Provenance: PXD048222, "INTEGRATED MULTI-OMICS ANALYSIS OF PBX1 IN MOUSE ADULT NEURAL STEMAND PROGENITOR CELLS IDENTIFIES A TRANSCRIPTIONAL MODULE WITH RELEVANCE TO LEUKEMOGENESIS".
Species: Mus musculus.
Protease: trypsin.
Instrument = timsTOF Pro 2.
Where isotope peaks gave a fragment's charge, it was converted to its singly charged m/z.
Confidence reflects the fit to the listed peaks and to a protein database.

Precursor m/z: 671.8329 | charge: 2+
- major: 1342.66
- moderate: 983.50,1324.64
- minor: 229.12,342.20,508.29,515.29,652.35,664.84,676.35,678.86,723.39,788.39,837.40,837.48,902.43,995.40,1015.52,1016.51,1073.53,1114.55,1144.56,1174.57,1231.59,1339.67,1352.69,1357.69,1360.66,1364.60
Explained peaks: 515.29 is y5; 652.35 is y6; 723.39 is y7; 983.50 is y9; 1114.55 is y10; 229.12 is b2; 1342.66 is p
Peptide matches:
* EVMPYAHGPSVR, 90%
Elemental formula: C59H91N17O17S
Mass error: +1.0 ppm
Cleavages seen: 5 of 11
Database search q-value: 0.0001
Residues the ladder does not order: E1-V2, P4-Y5, G8-R12